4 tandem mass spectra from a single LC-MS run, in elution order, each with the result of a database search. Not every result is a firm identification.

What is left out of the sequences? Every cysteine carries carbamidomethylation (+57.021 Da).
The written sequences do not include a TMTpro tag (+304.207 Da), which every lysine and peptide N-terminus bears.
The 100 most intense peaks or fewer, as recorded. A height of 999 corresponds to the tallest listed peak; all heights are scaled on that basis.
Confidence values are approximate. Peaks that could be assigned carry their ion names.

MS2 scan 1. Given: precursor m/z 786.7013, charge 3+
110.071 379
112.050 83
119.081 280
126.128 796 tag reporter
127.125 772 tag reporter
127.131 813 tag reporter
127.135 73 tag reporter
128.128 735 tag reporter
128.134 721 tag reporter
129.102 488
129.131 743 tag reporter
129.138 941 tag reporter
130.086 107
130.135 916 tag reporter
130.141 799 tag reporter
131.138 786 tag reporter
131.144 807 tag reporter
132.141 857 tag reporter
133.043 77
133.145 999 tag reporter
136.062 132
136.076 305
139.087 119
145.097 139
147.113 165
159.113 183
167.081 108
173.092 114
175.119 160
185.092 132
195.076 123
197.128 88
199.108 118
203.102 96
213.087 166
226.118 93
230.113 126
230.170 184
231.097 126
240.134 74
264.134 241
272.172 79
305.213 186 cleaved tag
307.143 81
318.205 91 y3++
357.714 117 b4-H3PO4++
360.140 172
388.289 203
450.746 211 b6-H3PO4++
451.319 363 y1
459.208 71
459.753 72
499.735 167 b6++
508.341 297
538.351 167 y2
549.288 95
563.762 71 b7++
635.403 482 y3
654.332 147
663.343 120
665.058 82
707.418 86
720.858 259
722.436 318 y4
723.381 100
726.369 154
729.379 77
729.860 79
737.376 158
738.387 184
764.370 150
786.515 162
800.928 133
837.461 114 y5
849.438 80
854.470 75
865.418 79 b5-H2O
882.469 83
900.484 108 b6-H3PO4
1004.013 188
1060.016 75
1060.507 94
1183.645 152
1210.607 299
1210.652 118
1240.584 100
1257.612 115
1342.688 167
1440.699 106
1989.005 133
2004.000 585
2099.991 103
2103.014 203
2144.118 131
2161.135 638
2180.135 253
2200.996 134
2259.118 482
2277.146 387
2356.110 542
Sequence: RS[+79.9663]PSADQS[+79.9663]LDDSPSK, 0.70 or RSPS[+79.9663]ADQS[+79.9663]LDDSPSK, 0.30
The site of the modification is ambiguous.

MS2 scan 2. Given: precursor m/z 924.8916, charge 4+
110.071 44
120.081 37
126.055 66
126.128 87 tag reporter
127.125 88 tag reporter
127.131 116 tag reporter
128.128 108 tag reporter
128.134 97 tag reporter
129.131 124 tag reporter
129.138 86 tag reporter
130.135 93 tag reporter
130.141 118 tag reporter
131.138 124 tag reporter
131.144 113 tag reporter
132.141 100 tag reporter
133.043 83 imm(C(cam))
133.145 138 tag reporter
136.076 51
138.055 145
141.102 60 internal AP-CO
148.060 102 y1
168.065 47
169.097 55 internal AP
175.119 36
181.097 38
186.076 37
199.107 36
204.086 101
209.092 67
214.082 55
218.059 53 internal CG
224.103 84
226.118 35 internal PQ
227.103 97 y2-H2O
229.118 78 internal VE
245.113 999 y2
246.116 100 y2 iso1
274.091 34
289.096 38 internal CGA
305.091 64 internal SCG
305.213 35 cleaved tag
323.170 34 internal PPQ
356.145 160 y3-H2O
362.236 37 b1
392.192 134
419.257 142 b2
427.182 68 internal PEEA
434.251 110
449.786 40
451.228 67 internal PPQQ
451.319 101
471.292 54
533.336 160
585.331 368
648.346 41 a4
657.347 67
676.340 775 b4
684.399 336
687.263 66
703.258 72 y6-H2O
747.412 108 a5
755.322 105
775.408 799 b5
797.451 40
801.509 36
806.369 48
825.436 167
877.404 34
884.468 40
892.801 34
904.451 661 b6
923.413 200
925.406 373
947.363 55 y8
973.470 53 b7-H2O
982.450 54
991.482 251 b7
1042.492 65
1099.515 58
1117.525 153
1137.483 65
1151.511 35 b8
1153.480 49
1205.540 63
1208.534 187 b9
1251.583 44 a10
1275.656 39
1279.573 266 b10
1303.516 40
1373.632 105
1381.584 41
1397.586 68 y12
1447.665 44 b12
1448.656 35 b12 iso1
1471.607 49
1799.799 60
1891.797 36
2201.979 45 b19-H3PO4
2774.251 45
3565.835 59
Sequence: GGPCVESCGAPAPGS[+79.9663]PPRT[+79.9663]PPQQPEEAM[+15.9949]EPE, 0.90
Bonds covered: 14 of 30 | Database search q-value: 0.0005 | From protein: Calcium/calmodulin-dependent protein kinase kinase 2 (Camkk2, O88831)

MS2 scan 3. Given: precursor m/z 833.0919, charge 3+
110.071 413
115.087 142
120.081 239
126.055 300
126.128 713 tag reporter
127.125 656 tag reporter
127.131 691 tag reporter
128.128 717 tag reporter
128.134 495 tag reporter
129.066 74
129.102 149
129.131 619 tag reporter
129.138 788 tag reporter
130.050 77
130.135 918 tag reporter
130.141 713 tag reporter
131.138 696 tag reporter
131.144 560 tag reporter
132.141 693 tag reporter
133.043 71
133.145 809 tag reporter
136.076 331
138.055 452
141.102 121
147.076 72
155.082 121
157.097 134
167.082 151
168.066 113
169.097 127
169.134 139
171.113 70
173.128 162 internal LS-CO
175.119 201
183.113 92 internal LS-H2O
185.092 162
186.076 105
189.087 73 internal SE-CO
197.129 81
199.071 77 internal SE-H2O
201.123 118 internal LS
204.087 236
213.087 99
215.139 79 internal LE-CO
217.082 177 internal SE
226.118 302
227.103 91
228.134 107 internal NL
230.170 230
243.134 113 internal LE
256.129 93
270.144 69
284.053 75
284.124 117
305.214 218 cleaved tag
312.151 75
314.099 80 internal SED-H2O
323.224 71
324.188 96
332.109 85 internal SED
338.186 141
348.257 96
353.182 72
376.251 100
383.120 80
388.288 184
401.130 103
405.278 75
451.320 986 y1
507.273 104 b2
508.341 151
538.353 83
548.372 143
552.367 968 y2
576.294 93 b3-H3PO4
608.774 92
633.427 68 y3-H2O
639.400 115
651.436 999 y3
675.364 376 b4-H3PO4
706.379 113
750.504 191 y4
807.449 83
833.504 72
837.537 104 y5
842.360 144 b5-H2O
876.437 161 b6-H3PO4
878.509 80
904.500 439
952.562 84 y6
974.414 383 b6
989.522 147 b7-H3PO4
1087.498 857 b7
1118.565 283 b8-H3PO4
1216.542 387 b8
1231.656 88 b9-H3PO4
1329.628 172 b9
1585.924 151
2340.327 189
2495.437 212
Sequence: SDS[+79.9663]VSNLELSEDSVVTK, 0.98
Bonds covered: 11 of 16 | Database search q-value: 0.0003

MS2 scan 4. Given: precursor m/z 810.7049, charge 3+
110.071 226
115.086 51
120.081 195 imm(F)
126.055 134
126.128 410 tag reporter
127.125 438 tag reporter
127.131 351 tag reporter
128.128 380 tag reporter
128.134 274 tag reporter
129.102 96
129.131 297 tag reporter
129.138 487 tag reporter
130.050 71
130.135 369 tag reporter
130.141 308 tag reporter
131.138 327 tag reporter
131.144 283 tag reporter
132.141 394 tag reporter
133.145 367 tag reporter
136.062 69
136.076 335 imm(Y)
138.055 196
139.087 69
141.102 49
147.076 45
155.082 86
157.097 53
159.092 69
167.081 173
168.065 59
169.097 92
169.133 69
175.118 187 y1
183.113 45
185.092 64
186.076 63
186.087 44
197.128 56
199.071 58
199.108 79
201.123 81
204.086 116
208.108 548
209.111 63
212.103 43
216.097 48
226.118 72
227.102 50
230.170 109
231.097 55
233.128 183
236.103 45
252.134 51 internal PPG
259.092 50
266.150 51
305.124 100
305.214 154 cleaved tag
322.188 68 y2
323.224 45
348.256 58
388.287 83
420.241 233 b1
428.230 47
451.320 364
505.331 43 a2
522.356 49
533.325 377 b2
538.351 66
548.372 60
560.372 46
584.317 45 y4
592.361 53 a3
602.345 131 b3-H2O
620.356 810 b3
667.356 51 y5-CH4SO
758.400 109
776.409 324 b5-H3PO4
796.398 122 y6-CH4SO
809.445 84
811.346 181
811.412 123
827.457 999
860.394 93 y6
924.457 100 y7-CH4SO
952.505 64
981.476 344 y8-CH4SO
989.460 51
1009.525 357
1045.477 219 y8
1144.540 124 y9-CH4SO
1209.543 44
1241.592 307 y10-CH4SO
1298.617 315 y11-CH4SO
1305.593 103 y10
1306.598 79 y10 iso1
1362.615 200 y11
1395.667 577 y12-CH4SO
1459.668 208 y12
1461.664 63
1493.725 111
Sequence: DLSSS[+79.9663]PPGPYGQEM[+15.9949]YVFR, 0.80 or DLSS[+79.9663]SPPGPYGQEM[+15.9949]YVFR, 0.20
The site of the modification is ambiguous.
From protein: 5'-AMP-activated protein kinase subunit beta-2 (Prkab2, Q9QZH4)

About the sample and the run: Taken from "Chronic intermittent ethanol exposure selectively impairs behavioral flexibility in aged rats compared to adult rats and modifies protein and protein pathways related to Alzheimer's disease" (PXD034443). Sampled organism(s): Rattus norvegicus. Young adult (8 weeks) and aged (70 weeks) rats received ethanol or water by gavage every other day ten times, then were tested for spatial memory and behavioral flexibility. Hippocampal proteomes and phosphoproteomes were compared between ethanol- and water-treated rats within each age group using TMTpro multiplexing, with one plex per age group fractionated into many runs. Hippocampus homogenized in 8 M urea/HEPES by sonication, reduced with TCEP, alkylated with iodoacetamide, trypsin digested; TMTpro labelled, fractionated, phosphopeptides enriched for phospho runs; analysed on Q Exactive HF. Experimental condition: material: hippocampus; time: young adult (8 weeks old at start); extract: phosphopeptide enrichment; tmt mix: ethanol gavage and water gavage rats; fraction: 3. Proteins were subjected to digestion with trypsin. Acquisition instrument: Q Exactive HF.